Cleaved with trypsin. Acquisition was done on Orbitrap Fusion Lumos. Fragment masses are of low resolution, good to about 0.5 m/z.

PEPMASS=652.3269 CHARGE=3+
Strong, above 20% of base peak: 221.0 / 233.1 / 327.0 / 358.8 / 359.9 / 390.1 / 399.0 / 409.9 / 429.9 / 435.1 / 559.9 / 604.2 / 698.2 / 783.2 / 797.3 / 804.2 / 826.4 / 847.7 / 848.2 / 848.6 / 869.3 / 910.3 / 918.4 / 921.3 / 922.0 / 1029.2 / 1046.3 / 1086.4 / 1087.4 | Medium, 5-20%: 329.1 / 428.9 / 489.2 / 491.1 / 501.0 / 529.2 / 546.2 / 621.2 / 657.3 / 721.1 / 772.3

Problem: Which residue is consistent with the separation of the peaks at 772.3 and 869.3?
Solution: gap=97.0; residue=proline (P); residue mass=97.1

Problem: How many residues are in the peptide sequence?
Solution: It contains 16 residues.

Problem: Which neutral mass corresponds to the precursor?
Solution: Multiplying (m/z − 1.00728) by 3 gives a neutral mass of 1953.959 Da.

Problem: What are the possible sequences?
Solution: {"IFEVYRYDPDKDAAPR": 0.99}

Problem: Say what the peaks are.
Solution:
mz,ion
847.7,y14++
233.1,a2
435.1,y8++
921.3,y15++
783.2,y13++
1086.4,b8
869.3,y8
390.1,b3
1087.4,b8 iso1
529.2,y5
657.3,y6
329.1,y6++ or y9+++
489.2,b4
772.3,y7

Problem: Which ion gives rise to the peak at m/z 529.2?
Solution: What appears at m/z 529.2 is y5, namely the last 5 residues (DAAPR), charge 1+.